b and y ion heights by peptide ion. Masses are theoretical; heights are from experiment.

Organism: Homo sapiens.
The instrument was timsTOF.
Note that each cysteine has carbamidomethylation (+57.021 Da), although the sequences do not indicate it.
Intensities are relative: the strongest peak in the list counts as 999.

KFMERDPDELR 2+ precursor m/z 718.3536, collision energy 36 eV
[288.203, 495] = y2 | [407.211, 242] = b3 | [417.246, 669] = y3 | [629.325, 999] = y5 | [744.352, 398] = y6 |
[807.382, 689] = b6 | [1019.461, 204] = b8 | [1261.588, 427] = b10

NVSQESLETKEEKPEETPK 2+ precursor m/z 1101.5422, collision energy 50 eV
[474.256, 626] = y4 | [558.252, 559] = b5 | [645.284, 728] = b6 | [700.351, 186] = y6 | [758.368, 999] = b7 |
[828.446, 880] = y7 | [1086.531, 322] = y9

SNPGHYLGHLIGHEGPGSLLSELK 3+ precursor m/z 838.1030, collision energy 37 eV
[476.271, 560] = y4 | [482.225, 924] = b9²⁺ | [493.215, 252] = b5 | [538.767, 700] = b10²⁺ | [595.309, 523] = b11²⁺ |
[656.279, 271] = b6 | [662.349, 999] = y13²⁺ | [702.440, 859] = y6 | [718.891, 84] = y14²⁺ | [785.381, 990] = b15²⁺ |
[872.473, 756] = y17²⁺ | [929.015, 215] = y18²⁺ | [943.546, 541] = y9 | [962.477, 140] = b19²⁺ | [963.443, 486] = b9 |
[1000.567, 672] = y10 | [1010.547, 831] = y19²⁺ | [1156.113, 252] = y22²⁺ | [1189.611, 271] = b11

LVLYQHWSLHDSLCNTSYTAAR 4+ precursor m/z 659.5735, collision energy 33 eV
[213.160, 496] = b2 | [418.241, 999] = y4 | [581.304, 489] = y5 | [617.366, 255] = b5 | [668.336, 758] = y6 |
[696.857, 531] = b11²⁺ | [740.373, 567] = b12²⁺ | [754.425, 383] = b6 | [769.384, 326] = y7 | [796.915, 730] = b13²⁺ |
[848.391, 234] = y15²⁺ | [876.930, 439] = b14²⁺ | [933.951, 623] = b15²⁺ | [1009.961, 177] = y17²⁺ | [1027.536, 298] = b8

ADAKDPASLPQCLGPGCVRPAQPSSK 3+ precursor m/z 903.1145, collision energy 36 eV
[386.203, 999] = b4 | [501.230, 793] = b5 | [714.378, 454] = y7 | [756.352, 355] = b8 | [869.436, 248] = b9 |
[919.954, 405] = y17²⁺ | [1104.057, 74] = y21²⁺

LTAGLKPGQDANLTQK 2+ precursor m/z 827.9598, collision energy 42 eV
[343.198, 734] = b4 | [456.282, 805] = b5 | [489.303, 591] = y4 | [584.377, 999] = b6 | [603.346, 805] = y5 |
[674.383, 846] = y6 | [866.509, 245] = b9 | [974.490, 275] = y9 | [981.536, 652] = b10 | [1052.573, 459] = b11 |
[1071.543, 652] = y10 | [1199.638, 377] = y11 | [1279.700, 622] = b13

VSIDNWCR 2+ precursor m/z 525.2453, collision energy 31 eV
[335.150, 400] = y2 | [521.229, 205] = y3 | [635.272, 376] = y4 | [750.299, 999] = y5 | [863.383, 572] = y6 |
[950.415, 446] = y7

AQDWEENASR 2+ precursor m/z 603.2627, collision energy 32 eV
[262.151, 312] = y2 | [315.130, 715] = b3 | [333.188, 312] = y3 | [447.231, 101] = y4 | [501.209, 110] = b4 |
[576.274, 999] = y5 | [705.316, 806] = y6 | [759.294, 284] = b6 | [891.396, 632] = y7 | [1006.422, 811] = y8

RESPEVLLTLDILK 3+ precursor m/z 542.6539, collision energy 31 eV
[373.183, 999] = b3 | [373.281, 666] = y3 | [488.308, 892] = y4 | [513.285, 473] = b9²⁺ | [599.278, 859] = b5 |
[601.392, 559] = y5 | [698.347, 849] = b6 | [702.440, 269] = y6 | [811.431, 709] = b7 | [815.524, 559] = y7 |
[924.515, 311] = b8 | [928.608, 354] = y8

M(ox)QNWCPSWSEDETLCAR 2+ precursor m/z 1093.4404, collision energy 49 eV
[276.101, 999] = b2 | [390.144, 326] = b3 | [519.271, 275] = y4 | [576.224, 369] = b4 | [620.318, 239] = y5 |
[736.254, 528] = b5 | [749.361, 297] = y6 | [864.388, 470] = y7 | [993.431, 384] = y8 | [1106.418, 384] = b8 |
[1450.627, 348] = y12